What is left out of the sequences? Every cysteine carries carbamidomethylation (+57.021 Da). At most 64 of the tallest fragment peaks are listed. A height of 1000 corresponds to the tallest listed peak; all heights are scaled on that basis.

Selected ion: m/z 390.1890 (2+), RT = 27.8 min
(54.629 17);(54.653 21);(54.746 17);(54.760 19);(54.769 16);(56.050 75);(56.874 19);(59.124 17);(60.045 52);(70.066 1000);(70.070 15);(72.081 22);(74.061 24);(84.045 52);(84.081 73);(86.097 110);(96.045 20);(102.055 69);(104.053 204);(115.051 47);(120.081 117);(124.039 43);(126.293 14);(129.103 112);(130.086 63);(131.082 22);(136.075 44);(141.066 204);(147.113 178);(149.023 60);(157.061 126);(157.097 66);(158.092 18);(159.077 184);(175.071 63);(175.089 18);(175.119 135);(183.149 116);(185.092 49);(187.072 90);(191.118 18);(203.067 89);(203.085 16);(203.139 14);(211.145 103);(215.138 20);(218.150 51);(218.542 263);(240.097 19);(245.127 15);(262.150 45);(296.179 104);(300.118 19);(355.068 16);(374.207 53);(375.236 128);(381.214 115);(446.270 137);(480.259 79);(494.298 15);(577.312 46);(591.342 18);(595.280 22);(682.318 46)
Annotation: imm(M) (104.053) | y4 (446.270) | y1 (175.119) | y3 (375.236) | imm(L/I) (86.097) | b2 (203.067) | a2 (175.071) | a1 (60.045) | y5 (577.312) | y2 (262.150) | y1-NH3 (158.092) | y2-NH3 (245.127)
Best hit: SDMAISR
Chance of being right: 99%
Lower-ranked matches: none
Modified residues: none
Molecular formula: C30H54N10O12S
Calculated monoisotopic mass: 778.3643 Da
Precursor error: -1.1 ppm
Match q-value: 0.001
Protein: Junctophilin (jp, Q966S5)
Protein's organism: Drosophila melanogaster
Measured neutral mass: 778.363 Da
Residues the ladder does not order: S1-D2

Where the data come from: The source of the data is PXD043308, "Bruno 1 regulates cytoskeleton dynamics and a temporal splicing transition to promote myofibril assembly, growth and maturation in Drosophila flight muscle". The sample derives from Drosophila melanogaster. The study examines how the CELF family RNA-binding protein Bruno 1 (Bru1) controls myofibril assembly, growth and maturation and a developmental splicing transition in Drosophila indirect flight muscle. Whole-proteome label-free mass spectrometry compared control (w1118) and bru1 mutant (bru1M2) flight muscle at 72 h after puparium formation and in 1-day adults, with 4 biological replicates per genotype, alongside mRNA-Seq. Peptides were generated by digestion with trypsin. Instrument = Q Exactive HF; fragmentation = HCD.